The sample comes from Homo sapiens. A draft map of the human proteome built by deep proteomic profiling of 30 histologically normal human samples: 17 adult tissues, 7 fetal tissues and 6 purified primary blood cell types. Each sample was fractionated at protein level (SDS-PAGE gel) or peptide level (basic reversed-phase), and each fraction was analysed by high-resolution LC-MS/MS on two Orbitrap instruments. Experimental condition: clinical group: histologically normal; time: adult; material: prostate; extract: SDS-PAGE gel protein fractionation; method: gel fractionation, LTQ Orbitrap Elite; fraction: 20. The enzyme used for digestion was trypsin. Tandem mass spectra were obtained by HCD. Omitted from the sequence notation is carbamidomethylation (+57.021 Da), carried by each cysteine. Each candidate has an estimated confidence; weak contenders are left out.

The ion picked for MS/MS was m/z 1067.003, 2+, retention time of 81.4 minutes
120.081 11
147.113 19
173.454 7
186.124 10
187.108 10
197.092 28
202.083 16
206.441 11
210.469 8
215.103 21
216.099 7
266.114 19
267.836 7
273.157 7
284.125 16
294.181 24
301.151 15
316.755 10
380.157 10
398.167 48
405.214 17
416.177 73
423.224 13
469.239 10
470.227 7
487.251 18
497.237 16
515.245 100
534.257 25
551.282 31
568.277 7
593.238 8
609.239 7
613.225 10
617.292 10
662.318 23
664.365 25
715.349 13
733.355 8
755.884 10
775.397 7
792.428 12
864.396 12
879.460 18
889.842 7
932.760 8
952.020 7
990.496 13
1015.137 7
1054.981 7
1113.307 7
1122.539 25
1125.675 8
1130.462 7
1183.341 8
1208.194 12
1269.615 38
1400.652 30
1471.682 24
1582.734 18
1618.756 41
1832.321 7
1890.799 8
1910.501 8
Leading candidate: (+42.01)-ATSNVFAMFDQSQIQEFK
Confidence in the match: very strong
Chemical formula: C95H141N23O31S | Intensity explained: 76% | Measured neutral mass: 2131.991 Da | Order not fixed by the main ion series: A1-T2, S3-N4, D10-Q11
Explained peaks: 120.081 (Imm-F), 147.113 (y1), 187.108 (a2), 197.092 (b2-H2O), 202.083 (SN internal), 215.103 (b2), 216.099 (QS internal), 284.125 (b3-H2O), 294.181 (y2), 301.151 (SNV internal), 398.167 (b4-H2O), 405.214 (y3-H2O), 416.177 (b4), 423.224 (y3), 487.251 (a5), 497.237 (b5-H2O), 515.245 (b5), 534.257 (y4-NH3), 551.282 (y4), 662.318 (b6), 664.365 (y5), 715.349 (b7-H2O), 733.355 (b7), 775.397 (y6-NH3), 792.428 (y6), 864.396 (b8), 879.460 (y7), 990.496 (y8-NH3), 1122.539 (y9), 1269.615 (y10), 1400.652 (y11), 1471.682 (y12), 1582.734 (b14), 1618.756 (y13)